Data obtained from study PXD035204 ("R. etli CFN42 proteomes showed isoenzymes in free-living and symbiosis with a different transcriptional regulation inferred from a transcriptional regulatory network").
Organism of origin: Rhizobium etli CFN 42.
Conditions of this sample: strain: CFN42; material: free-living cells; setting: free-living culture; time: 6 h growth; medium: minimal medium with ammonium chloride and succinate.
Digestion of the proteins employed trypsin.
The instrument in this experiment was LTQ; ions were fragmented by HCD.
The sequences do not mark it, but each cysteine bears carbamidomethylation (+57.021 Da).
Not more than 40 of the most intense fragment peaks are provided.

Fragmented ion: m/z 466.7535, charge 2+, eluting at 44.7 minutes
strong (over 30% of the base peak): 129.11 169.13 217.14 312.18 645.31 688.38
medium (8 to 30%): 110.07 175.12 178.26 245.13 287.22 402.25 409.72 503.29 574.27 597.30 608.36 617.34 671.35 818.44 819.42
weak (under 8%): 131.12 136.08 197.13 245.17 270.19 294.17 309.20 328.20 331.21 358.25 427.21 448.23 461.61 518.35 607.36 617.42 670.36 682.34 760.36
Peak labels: y1 = 175.12, a2 = 217.14, b2 = 245.13, y3 = 331.21, y4 = 402.25, y5 = 503.29, y6 = 617.34, y7-H2O = 670.36, y7-NH3 = 671.35, y7 = 688.38, y8 = 819.42
Match: LMANTAGVR (99%)
Modifications: none | Calculated monoisotopic mass: 931.4909 Da | Protein: Inositol-1-monophosphatase (suhBb, Q2K236) | Residues: 192-200